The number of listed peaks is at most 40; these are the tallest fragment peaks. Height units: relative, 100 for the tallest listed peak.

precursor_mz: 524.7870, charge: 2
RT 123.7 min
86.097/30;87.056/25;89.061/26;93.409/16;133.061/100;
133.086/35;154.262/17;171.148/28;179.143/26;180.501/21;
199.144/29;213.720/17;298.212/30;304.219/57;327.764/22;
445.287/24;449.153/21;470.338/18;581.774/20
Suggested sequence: VVVFVTDGVN (75%) or anything else (25%)
Precursor neutral mass: 1047.559 Da
Labelled peaks: 133.06 (y1 +N); 199.14 (b2 +VV); 298.21 (b3 +V); 445.29 (b4 +F); 171.15 (a2); 87.06 (immonium N)

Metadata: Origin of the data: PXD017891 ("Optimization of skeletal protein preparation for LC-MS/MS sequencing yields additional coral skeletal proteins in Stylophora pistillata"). This one is from Stylophora pistillata. Sample details: material: skeleton organic matrix; extract: water-insoluble organic matrix (ISOM). Proteins were cut into peptides with trypsin. The mass spectrometer used for acquisition was Orbitrap Fusion Lumos.